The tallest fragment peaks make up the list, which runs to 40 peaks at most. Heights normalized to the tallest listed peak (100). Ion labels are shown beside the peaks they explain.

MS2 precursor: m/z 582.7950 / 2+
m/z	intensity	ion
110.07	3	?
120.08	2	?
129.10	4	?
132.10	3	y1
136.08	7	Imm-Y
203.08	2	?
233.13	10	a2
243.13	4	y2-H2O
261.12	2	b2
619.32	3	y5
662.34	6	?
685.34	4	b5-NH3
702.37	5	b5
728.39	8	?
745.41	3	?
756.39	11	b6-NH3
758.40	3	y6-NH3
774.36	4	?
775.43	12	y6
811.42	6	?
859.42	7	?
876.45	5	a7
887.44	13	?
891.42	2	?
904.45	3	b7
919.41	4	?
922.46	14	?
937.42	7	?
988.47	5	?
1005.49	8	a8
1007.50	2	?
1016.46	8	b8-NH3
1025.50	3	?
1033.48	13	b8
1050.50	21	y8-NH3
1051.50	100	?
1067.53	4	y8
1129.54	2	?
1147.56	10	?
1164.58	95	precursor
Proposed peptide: PYERRAMEL
Confidence in the match: 99%
Elemental formula: C50H81N15O15S
Theoretical neutral mass: 1163.5757 Da
Precursor error: -0.2 ppm
Bonds covered: 7 of 8
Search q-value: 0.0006
Species: Homo sapiens

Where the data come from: The sample material stems from Homo sapiens. Recorded for this sample: material: lung tumor tissue; clinical group: non-small cell lung carcinoma; extract: MHC class I immunoprecipitation (W6/32), eluted peptides. Enzyme field: none; sample not digested. Acquisition instrument: orbitrap.